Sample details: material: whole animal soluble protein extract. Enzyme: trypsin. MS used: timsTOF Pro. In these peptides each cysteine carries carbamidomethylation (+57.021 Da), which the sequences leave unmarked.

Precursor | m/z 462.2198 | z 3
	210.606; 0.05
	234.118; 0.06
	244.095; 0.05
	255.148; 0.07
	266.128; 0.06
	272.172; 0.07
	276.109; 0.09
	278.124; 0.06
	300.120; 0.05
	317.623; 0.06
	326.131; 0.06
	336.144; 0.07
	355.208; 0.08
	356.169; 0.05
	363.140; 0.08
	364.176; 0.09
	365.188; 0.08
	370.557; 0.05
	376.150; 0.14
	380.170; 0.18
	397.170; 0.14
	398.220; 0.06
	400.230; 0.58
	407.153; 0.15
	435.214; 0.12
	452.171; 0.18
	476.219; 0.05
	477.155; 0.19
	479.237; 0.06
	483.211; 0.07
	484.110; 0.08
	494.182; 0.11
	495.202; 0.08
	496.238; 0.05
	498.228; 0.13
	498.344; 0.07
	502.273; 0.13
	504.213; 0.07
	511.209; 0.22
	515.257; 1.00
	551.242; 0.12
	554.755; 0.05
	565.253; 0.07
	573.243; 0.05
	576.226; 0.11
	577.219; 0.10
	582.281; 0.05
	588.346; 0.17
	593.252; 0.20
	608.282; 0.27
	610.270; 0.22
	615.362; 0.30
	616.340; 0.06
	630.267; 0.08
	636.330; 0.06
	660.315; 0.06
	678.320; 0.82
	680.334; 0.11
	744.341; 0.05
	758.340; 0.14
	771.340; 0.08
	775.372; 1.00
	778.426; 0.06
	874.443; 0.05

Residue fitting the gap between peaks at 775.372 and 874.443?
The gap comes to 99.071. The residue that fits is valine (V), residue mass 99.068.

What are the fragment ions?
775.372 y6, 515.257 y4, 678.320 y5, 400.230 y3, 610.270 b6, 511.209 b5, 593.252 b6-NH3, 380.170 b4, 407.153 int YDQ, 376.150 int PYD, 758.340 y6-NH3, 498.228 y4-NH3, 494.182 b5-NH3, 363.140 b4-NH3, 272.172 y2, 483.211 a5, 255.148 y2-NH3, 660.315 y5-H2O, 874.443 y7, 582.281 a6

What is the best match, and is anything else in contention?
NAGHMVPYDQPR
Est. probability: 99%
Lower-ranked matches: none

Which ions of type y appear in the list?
y2, y3, y4, y5, y6 and y7.

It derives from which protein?
Carboxypeptidase (EDS130_LOCUS8758, A0A813Y3F7, Adineta ricciae), residues 453 to 464 (not unique: other genes encoding it, 9).

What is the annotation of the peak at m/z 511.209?
What appears at m/z 511.209 is b5, namely the first 5 residues (NAGHM), charge 1+.

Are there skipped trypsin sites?
None were missed.